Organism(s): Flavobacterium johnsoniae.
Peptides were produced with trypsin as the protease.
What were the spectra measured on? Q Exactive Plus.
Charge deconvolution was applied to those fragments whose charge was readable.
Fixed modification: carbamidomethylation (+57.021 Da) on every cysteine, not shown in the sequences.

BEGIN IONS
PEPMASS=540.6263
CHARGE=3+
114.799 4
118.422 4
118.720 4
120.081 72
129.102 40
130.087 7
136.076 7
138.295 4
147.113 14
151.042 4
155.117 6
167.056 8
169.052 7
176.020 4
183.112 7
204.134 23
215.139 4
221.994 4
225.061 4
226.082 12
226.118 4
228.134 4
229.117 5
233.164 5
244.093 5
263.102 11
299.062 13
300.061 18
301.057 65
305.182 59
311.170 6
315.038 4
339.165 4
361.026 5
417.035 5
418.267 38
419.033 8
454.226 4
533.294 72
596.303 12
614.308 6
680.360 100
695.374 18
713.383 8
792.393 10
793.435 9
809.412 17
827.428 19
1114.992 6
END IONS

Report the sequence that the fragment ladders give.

Taking the precursor at m/z 540.6263 with its charge of 3+, we get a neutral mass of 1618.857 Da.

y series | from C-terminus | start H2O + H+ (19.018):
y1 147.113: +128.095 = K
y2 204.134: +57.021 = G
y3 305.182: +101.048 = T
y4 418.267: +113.085 = L/I
y5 533.294: +115.027 = D
y6 680.360: +147.066 = F
y7 793.435: +113.075 = L/I
From the final y ion to the whole peptide (MH+): 826.43 = a gap that this step does not resolve

b ions read from the N-terminal end; the starting point is a proton (1.007):
b2 244.093: +243.086 = a gap that fits D + Q, or E + N, or G + W (order open)
b? 614.308: +370.215 = a gap that this step does not resolve
b? 713.383: +99.075 = V
b? 827.428: +114.045 = N

From these steps alone: [gap 243.086][gap 370.215]VNLFDLTGK. Leu and Ile weigh the same, so both are written L.

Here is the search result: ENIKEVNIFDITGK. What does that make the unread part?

243.086: EN, 243.086 by calculation
370.215: IKE, 370.222 by calculation
The peptide's calculated mass is 1618.857 Da.

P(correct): 99%
What each peak is:
- 680.360: y6
- 533.294: y5
- 120.081: Imm-F
- 305.182: y3
- 129.102: y1-18
- 418.267: y4
- 204.134: y2
- 827.428: b7
- 695.374: b6-18
- 809.412: b7-18
- 147.113: y1
- 226.082: b2-18
- 596.303: b5-18
- 263.102: FD internal
- 793.435: y7
- 713.383: b6
- 130.087: y1-17
- 614.308: b5
- 244.093: b2
- 229.117: EV internal
- 339.165: b3-18
- 228.134: NI internal
- 215.139: IT internal